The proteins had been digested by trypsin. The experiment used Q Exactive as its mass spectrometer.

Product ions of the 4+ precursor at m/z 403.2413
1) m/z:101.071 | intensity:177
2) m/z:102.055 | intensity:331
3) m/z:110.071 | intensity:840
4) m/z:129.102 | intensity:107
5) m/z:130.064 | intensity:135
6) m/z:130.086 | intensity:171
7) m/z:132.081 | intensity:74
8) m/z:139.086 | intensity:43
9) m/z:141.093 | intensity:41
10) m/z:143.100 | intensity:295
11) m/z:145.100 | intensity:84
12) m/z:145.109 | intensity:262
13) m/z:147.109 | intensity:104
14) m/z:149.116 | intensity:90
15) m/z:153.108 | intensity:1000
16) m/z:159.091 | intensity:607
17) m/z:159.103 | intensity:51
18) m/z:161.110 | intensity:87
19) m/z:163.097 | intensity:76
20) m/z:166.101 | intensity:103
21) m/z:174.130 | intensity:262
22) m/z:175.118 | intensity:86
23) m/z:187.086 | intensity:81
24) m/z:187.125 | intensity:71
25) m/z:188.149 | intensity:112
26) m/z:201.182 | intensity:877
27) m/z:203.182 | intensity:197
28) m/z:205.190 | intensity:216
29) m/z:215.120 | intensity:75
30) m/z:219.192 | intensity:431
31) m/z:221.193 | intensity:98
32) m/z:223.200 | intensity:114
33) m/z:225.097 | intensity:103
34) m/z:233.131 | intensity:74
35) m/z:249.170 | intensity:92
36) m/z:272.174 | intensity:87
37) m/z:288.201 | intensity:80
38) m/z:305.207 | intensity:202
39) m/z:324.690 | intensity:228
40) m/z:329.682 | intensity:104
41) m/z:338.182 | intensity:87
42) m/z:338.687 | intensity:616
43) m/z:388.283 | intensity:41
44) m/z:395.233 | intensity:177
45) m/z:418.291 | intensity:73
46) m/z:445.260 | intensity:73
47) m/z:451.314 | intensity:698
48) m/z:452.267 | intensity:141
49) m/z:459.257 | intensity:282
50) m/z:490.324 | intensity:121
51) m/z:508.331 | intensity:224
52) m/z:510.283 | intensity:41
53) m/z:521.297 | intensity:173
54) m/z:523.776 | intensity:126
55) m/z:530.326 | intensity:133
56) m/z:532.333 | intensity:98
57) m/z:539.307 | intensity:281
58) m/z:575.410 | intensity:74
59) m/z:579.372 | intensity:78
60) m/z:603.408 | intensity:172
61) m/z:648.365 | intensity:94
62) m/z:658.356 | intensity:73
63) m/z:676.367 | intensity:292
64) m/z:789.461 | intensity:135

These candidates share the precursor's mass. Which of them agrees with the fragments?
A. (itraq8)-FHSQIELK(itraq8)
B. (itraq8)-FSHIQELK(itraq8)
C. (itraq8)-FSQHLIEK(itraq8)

(itraq8)-FSHIQELK(itraq8), candidate B.

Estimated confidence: very high, 99%
Fragment annotation: imm Q at 101.071, imm E at 102.055, imm H at 110.071, b3-H2O++ at 329.682, int SHI at 338.182, b3++ at 338.687, b4++ at 395.233, y1+ at 451.314, b5++ at 459.257, b2-H2O+ at 521.297, b6++ at 523.776, b2+ at 539.307, a3+ at 648.365, b3-H2O+ at 658.356, b3+ at 676.367